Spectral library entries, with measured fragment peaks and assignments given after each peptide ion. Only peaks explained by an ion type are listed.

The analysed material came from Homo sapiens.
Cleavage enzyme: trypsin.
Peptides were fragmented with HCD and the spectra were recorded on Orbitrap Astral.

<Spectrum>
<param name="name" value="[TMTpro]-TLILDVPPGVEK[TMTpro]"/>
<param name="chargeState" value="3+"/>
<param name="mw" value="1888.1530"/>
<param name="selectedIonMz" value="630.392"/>
<mz_values>155.081 252.133 254.149 305.215 342.204 351.205 406.261 417.254 451.320 465.782 480.245 519.346 562.351 580.364 632.430 718.438 736.452 745.515 833.501 860.542 930.554 959.609</mz_values>
<intensity_values>23 10 16 7 9 9 22 31 28 100 7 43 9 22 58 10 20 10 40 89 11 42</intensity_values>
<annotation>"internal PG" "internal PPG" "internal PGV" "whole tag" "internal ILD" "internal VPPG" "b1" "y5++" "y1" "y6++" "internal PPGVE" "b2" "y2-H2O" "y2" "b3" "y4-H2O" "y4" "b4" "y5" "b5" "y6" "b6"</annotation>
</Spectrum>
Assignment confidence: very high, 99%

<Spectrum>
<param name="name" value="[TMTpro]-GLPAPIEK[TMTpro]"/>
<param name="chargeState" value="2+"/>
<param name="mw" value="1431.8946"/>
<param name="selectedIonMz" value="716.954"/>
<mz_values>169.097 183.149 211.144 266.149 305.214 334.240 340.186 362.236 379.234 395.753 431.272 447.325 451.319 475.319 508.276 562.352 572.371 580.362 615.413 643.409 693.447 790.499 853.545 861.536 940.584 958.589 982.586 1071.669</mz_values>
<intensity_values>4 10 3 5 17 5 5 75 3 5 2 64 39 100 5 5 9 39 15 49 7 89 10 7 2 71 11 5</intensity_values>
<annotation>"internal PA" "internal LP-CO" "internal LP" "internal PAP" "whole tag" "a1" "internal PIE" "b1" "internal LPAP" "y4++" "y5++" "a2" "y1" "b2" "internal PAPIE" "y2-H2O" "b3" "y2" "a4" "b4" "y3" "y4" "b6" "y5" "y6-H2O" "y6" "b7" "y7"</annotation>
</Spectrum>
Assignment confidence: high, 90%
Not ruled out: [TMTpro]-GLPAPLEK[TMTpro] [very low, 10%]